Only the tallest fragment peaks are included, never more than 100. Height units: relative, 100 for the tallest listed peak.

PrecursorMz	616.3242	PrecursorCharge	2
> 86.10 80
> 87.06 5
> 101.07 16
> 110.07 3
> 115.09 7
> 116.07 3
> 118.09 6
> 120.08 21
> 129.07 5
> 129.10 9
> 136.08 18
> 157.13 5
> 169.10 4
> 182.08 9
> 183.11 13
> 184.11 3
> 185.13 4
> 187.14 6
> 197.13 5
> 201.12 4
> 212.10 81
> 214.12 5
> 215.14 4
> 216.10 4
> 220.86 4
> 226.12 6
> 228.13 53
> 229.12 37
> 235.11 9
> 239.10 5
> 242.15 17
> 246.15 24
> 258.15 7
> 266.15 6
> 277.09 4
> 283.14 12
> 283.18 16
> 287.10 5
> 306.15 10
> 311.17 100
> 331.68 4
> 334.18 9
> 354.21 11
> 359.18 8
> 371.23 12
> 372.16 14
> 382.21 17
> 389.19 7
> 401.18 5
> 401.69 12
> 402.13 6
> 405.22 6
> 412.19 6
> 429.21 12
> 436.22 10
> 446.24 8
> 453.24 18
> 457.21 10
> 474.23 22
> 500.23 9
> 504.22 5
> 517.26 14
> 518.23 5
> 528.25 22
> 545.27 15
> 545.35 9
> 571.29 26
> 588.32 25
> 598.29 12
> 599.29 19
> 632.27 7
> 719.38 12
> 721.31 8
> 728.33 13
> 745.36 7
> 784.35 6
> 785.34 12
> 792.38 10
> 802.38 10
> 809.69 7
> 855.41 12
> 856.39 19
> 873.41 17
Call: QLM[Oxidation]ENIGAIQV (prob. 0.99)
Chemical formula: C52H90N14O18S
Share of listed intensity explained: 33%
From protein: Voltage-gated potassium channel subunit beta-2 (KCNAB2, Q13303)
Position in protein: 329-339
Organism: Homo sapiens
Neutral mass: 1230.634 Da
Peak assignments: 86.10 imm. L/I; 87.06 imm. N; 101.07 a1; 118.09 y1; 228.13 y2-H2O; 229.12 y2-NH3; 242.15 b2; 246.15 y2; 372.16 b3-NH3; 389.19 b3; 504.22 internal LM[Oxidation]EN; 518.23 b4; 632.27 b5; 728.33 b6-NH3; 745.36 b6; 784.35 b7-H2O; 785.34 b7-NH3; 802.38 b7; 855.41 b8-H2O; 856.39 b8-NH3; 873.41 b8

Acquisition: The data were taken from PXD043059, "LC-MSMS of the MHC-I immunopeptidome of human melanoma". Taxon: Homo sapiens. Sample conditions: extract: MHC class I immunoprecipitated peptides. These are peptides measured without any protease digest. Instrument | orbitrap.